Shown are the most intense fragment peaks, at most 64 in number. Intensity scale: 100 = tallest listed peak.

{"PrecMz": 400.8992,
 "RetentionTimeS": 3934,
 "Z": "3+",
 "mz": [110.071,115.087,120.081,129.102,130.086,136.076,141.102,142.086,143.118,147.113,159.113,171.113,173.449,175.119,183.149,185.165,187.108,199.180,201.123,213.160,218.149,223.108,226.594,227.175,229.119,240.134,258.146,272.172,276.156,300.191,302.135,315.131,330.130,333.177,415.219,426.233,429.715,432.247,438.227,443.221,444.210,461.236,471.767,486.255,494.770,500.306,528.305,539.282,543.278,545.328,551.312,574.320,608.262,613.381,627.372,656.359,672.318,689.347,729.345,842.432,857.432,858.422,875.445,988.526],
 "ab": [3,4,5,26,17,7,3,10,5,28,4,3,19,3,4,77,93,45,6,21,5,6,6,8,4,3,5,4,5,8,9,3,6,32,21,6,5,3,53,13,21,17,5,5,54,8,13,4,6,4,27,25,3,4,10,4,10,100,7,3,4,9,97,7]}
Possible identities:
#1 VLIK(cm)DIQGEK (more likely than not, 75%)
Precursor neutral mass: 1199.676 Da
Ion assignments:
- 147.113: y1
- 276.156: y2
- 333.177: y3
- 461.236: y4
- 574.320: y5
- 689.347: y6
- 875.445: y7
- 438.227: y7(2+)
- 988.526: y8
- 494.770: y8(2+)
- 551.312: y9(2+)
- 213.160: b2
- 627.372: b5
- 129.102: y1-H2O
- 130.086: y1-NH3
- 258.146: y2-H2O
- 443.221: y4-H2O
- 444.210: y4-NH3
- 672.318: y6-NH3
- 857.432: y7-H2O
- 858.422: y7-NH3
- 429.715: y7-NH3(2+)
- 486.255: y8-NH3(2+)
- 185.165: a2
- 199.180: internal-LI-CO
- 201.123: internal-DI-CO
- 227.175: internal-LI
- 229.119: internal-DI
- 300.191: internal-IK(cm)
- 302.135: internal-K(cm)D
- 315.131: internal-QGE
- 415.219: internal-IK(cm)D
- 528.305: internal-LIK(cm)D
- 543.278: internal-K(cm)DIQ

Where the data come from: Sample details: material: cell lysate; treatment: vehicle (DMSO); time: 4 h. Cleaved with trypsin. The peptides were measured on Orbitrap Fusion.